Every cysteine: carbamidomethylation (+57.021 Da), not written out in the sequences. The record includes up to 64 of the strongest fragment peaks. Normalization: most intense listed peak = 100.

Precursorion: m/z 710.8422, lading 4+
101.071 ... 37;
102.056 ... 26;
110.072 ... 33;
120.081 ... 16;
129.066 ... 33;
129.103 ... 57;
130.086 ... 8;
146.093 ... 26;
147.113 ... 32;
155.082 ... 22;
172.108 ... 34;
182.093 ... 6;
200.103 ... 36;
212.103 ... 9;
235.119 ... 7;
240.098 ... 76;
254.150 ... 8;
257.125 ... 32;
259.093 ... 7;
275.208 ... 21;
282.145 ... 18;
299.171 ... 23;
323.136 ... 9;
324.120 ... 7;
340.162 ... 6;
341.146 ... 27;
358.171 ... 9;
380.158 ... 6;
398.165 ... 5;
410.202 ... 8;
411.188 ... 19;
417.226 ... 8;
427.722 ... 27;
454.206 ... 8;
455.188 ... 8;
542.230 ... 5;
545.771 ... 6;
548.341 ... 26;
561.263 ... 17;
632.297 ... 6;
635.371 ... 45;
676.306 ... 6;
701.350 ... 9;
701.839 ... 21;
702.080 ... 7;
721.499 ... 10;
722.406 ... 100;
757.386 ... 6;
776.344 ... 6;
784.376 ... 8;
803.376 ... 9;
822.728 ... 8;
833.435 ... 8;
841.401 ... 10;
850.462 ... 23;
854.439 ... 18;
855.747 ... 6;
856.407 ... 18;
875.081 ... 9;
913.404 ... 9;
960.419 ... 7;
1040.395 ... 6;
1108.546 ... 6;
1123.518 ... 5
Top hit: EQSKQAVEMKNDKSEEEQSSSSVKK 90%
Modifications: none | Chemical formula: C114H194N34O48S | Calculated monoisotopic mass: 2839.3505 Da | Matched intensity: 48% | Cleavages seen: 9 of 24 | Order not shown by the fragments: E1-K10, D12-E15, S21-V23
Ions assigned: imm. Q = 101.071, a1 = 102.056, y1-H2O = 129.103, y1-NH3 = 130.086, y1 = 147.113, b2-H2O = 240.098, y2 = 275.208, int(QAV) = 299.171, int(KND) = 358.171, y8-NH3^2 = 417.226, y10-H2O^2 = 545.771, y5 = 548.341, y15^3 = 561.263, y6 = 635.371, y7 = 722.406, y14^2 = 784.376, y8-NH3 = 833.435, y15^2 = 841.401, y8 = 850.462, y10 = 1108.546

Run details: Biological source: Homo sapiens. Recorded for this sample: strain: U2OS; material: cells; method: Q Exactive HF. Digested with trypsin. Fragmentation used: HCD.